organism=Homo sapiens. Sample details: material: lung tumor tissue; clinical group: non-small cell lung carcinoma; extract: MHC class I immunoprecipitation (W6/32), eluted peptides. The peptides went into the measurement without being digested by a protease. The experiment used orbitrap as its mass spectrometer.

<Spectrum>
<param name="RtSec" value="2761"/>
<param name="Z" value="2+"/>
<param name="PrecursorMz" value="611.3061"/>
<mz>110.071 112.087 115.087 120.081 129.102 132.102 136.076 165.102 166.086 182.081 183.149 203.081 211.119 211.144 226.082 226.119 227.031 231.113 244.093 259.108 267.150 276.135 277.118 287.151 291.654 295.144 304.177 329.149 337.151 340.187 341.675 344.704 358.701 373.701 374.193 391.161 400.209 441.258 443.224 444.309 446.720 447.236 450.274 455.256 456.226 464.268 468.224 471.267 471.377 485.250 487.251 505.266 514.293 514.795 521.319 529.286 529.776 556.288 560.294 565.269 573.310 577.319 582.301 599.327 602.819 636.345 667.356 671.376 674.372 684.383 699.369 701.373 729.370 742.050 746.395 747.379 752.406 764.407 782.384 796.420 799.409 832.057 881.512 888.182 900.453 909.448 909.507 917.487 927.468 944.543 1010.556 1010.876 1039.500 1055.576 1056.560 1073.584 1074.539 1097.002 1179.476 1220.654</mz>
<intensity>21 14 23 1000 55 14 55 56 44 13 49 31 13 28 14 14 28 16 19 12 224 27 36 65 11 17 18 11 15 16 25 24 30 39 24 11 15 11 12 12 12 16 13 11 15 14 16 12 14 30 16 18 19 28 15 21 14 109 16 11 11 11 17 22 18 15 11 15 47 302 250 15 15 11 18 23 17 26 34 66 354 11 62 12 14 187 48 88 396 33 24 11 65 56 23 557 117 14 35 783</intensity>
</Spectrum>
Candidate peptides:
* FFQDKARFY | 99%
Chemical formula: C60H80N14O14
Mass error: -0.2 ppm
Precursor neutral mass: 1220.598 Da
Residues whose order the peaks leave open: none
Fragment annotation: imm. R-NH3 (112.087), imm. F (120.081), imm. Y (136.076), y1 (182.081), internal QD (244.093), a2 (267.150), internal FQ (276.135), b2 (295.144), internal RF (304.177), y2 (329.149), internal FQD (391.161), y6 2+ (400.209), internal QDKA (443.224), b7 2+ (447.236), y3-NH3 (468.224), internal DKAR (471.267), y3 (485.250), y4 (556.288), y5-NH3 (667.356), y5 (684.383), y6-NH3 (782.384), y6 (799.409), y7 (927.468), y8 (1074.539)